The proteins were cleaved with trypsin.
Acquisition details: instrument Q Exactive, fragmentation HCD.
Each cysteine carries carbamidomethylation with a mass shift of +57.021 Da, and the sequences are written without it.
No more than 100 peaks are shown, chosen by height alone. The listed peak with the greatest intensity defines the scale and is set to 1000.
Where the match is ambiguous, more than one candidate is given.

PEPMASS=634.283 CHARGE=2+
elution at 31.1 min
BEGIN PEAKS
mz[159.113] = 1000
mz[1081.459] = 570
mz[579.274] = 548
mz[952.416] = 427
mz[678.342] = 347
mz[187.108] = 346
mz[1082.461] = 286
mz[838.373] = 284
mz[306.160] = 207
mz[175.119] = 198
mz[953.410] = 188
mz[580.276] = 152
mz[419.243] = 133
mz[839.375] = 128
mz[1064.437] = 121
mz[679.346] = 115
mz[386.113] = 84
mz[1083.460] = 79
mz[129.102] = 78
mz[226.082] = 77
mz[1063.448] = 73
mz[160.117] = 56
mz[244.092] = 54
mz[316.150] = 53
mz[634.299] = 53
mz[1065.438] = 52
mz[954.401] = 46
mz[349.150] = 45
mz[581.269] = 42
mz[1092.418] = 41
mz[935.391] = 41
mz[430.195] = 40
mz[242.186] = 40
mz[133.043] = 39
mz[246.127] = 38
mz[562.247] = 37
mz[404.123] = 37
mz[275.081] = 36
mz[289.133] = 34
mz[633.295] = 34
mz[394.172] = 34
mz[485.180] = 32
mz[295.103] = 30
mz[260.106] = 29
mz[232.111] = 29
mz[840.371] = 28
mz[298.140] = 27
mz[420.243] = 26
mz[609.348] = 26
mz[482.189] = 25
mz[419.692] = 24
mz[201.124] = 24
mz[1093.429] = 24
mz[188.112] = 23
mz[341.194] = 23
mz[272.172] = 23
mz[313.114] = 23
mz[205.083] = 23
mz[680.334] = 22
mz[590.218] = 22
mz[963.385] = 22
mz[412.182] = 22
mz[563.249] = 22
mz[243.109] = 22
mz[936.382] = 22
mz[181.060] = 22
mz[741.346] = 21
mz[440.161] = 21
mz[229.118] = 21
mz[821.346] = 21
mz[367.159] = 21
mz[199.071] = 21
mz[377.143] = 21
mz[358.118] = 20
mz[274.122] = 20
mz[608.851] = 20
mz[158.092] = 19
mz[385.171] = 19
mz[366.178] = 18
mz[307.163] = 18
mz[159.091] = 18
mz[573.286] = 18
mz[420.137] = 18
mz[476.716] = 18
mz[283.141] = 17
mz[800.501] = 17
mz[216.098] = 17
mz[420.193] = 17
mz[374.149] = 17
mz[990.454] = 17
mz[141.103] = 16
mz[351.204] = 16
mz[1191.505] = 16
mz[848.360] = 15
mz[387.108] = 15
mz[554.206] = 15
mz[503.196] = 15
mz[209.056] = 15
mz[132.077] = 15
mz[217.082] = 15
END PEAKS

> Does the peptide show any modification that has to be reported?
No modifications to list.

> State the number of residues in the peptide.
A total of 10 residues.

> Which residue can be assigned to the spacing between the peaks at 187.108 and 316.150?
The gap amounts to 129.042; the matching residue is glutamate (E) at residue mass 129.043.

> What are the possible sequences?
SVENCVCIMR
P(correct): 0.99
Could also be: none close

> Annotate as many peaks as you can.
m/z 175.119: y(1)
m/z 306.160: y(2)
m/z 419.243: y(3)
m/z 579.274: y(4)
m/z 678.342: y(5)
m/z 838.373: y(6)
m/z 419.692: y(6)²⁺
m/z 952.416: y(7)
m/z 476.716: y(7)²⁺
m/z 1081.459: y(8)
m/z 187.108: b(2)
m/z 316.150: b(3)
m/z 430.195: b(4)
m/z 158.092: y(1)-NH3
m/z 289.133: y(2)-NH3
m/z 562.247: y(4)-NH3
m/z 821.346: y(6)-NH3
m/z 935.391: y(7)-NH3
m/z 1063.448: y(8)-H2O
m/z 1064.437: y(8)-NH3
m/z 298.140: b(3)-H2O
m/z 412.182: b(4)-H2O
m/z 159.113: a(2)
m/z 201.124: int VE-CO
m/z 216.098: int EN-CO
m/z 226.082: int EN-H2O
m/z 229.118: int VE
m/z 232.111: int CV-CO
m/z 244.092: int EN
m/z 246.127: int CI-CO
m/z 260.106: int CV
m/z 274.122: int CI
m/z 275.081: int NC
m/z 374.149: int NCV
m/z 386.113: int ENC-H2O
m/z 404.123: int ENC
m/z 420.137: int CVC
m/z 503.196: int VENC
m/z 133.043: imm C(cam)
m/z 160.117: a(2) M+1
m/z 188.112: b(2) M+1
m/z 307.163: y(2) M+1
m/z 420.193: y(6)²⁺ M+1
m/z 563.249: y(4)-NH3 M+1
m/z 580.276: y(4) M+1
m/z 679.346: y(5) M+1
m/z 839.375: y(6) M+1
m/z 1065.438: y(8)-NH3 M+1
m/z 1082.461: y(8) M+1
m/z 1083.460: y(8) M+2

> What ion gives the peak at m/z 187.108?
What appears at m/z 187.108 is b(2), namely the first 2 residues (SV), charge 1+.

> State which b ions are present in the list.
b2, b3 and b4.

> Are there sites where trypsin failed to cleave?
No missed cleavages.

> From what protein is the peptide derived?
Splicing regulator ARVCF (ARVCF, O00192), residues 567 to 576.